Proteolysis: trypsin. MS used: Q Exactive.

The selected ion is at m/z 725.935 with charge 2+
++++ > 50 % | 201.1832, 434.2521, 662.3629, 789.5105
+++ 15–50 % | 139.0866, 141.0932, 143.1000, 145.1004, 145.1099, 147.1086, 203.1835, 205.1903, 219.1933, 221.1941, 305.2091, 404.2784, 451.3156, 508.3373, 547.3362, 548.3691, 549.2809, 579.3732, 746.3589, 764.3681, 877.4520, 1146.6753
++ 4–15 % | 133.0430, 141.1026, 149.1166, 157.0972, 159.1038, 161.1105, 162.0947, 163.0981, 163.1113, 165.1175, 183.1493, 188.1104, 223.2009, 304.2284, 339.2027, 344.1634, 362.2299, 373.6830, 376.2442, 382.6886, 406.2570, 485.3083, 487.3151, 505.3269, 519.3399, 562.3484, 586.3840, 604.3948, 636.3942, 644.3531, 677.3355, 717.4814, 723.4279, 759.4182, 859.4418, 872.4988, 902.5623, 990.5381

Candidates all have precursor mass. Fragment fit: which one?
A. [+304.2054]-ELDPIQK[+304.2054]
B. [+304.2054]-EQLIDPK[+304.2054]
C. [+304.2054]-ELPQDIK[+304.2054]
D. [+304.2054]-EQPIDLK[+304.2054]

A: [+304.2054]-ELDPIQK[+304.2054]. Matched b and y ions by option: 8 for A, 3 for B, 3 for C and 2 for D.

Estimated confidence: 99%
Annotated peaks:
451.3156 y1
579.3732 y2
789.5105 y4
434.2521 b1
547.3362 b2
662.3629 b3
759.4182 b4
872.4988 b5
562.3484 y2-NH3
644.3531 b3-H2O
406.2570 a1
519.3399 a2
339.2027 PIQ internal
305.2091 whole tag